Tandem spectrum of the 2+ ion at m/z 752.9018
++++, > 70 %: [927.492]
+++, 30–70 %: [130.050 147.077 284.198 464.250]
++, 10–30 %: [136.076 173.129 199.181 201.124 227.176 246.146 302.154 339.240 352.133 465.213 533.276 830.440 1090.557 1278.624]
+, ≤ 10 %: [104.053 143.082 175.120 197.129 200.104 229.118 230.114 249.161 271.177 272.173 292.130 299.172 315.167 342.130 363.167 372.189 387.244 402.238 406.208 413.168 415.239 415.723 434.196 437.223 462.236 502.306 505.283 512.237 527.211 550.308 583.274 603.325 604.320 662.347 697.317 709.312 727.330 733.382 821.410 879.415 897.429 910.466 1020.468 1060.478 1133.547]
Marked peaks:
175.120,y1
662.347,y6
733.382,y7
830.440,y8
415.723,y8^2+
927.492,y9
464.250,y9^2+
1090.557,y10
1278.624,y12
227.176,b2
284.198,b3
415.239,b4
910.466,y9-NH3
199.181,a2
387.244,a4
302.154,int. LGM
352.133,int. GMY
104.053,immonium M
136.076,immonium Y
Top candidate: ILGMYPPATIASDR
How sure: firm, 99%
Mods: none
Theoretical neutral mass: 1503.7755 Da
Intensity explained: 52%
Precursor neutral mass: 1503.789 Da
Peptide ends: one end was not made by the enzyme
Order not fixed by the main ion series: T9-D13

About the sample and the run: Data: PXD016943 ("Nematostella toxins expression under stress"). Sampled organism(s): Nematostella vectensis. Sample details: material: whole polyps (3 females pooled); strain: North Carolina population; treatment: control (20 °C, normal conditions). Proteins were digested with trypsin. Fragment spectra were generated by HCD and measured on Q Exactive.